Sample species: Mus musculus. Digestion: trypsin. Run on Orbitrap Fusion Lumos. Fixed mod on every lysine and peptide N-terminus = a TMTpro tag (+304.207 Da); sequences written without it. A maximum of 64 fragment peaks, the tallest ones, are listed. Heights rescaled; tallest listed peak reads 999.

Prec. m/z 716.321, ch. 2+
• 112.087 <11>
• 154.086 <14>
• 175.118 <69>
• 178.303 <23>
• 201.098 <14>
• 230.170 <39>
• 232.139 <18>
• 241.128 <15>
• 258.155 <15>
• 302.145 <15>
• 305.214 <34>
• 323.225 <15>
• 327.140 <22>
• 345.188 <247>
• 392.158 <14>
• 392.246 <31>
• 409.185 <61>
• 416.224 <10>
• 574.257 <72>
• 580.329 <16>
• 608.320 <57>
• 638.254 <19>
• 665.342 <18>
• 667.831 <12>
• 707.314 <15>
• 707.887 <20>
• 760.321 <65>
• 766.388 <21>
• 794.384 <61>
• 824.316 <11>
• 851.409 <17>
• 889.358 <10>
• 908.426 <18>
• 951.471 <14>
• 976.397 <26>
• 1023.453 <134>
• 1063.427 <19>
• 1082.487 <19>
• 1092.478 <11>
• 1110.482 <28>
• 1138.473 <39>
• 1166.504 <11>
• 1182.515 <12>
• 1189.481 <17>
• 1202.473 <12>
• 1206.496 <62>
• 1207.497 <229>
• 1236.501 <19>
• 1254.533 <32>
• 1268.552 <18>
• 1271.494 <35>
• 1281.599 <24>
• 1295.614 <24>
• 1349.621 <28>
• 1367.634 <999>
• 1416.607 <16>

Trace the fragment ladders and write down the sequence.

Neutral mass 1430.627 Da (precursor m/z 716.321, 2+).

y ladder, read from the C-terminal end, beginning with water plus a proton (19.018):
y1 175.118: +156.100 = R
y3 409.185: +234.067 = a gap that fits C + M, or M(+15.99) + S (order open)
y(n) 638.254: +229.069 = a gap that fits D + N (order open)
y(n) 824.316: +186.062 = a gap that fits W, or A + D, or E + G (order open)
MH+ - last y ion: 607.32 = a stretch of undetermined residues

The b ions, taken from the N-terminus, build up from a proton (1.007):
b1 392.246: +391.239 = S with the terminal +304.21
b3 608.320: +216.074 = a gap that fits C + L/I, or D + T, or E + S (order open)
b4 665.342: +57.022 = G
b5 794.384: +129.042 = E
b6 851.409: +57.025 = G
b7 908.426: +57.017 = G
b8 1023.453: +115.027 = a mass that would fit D
b9 1110.482: +87.029 = S
Delta mass, final b ion to full peptide (MH+ minus water): 303.14 = a gap that fits M(+15.99) + R (order open)

Given the precursor mass, the b ion at 1110.482 and the y ion at 175.118 break bonds that are 147.04 apart: M(+15.99)

Partial sequence: S[216.074]GEGG[115.027]SM[Oxidation]R.

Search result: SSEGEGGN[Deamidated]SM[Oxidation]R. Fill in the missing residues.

216.074: SE, 216.075 by calculation
115.027: N[Deamidated], 115.027 by calculation
Total: 1430.627 Da calculated, 1430.627 Da from the precursor.

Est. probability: 99%
Matched peaks: y1 = 175.12, y3 = 409.19, y6 = 638.25, y8 = 824.32, b1 = 392.25, b3 = 608.32, b4 = 665.34, b5 = 794.38, b6 = 851.41, b7 = 908.43, b8 = 1023.45, b9 = 1110.48, y2-CH4SO = 258.16, y3-CH4SO = 345.19, y3-NH3 = 392.16, y6-CH4SO = 574.26, y8-CH4SO = 760.32, y9-CH4SO = 889.36, y10-CH4SO = 976.40, b9-H2O = 1092.48, a3 = 580.33, a5 = 766.39, a9 = 1082.49, precursor-H2O++ = 707.31, imm(R-NH3) = 112.09, whole tag = 305.21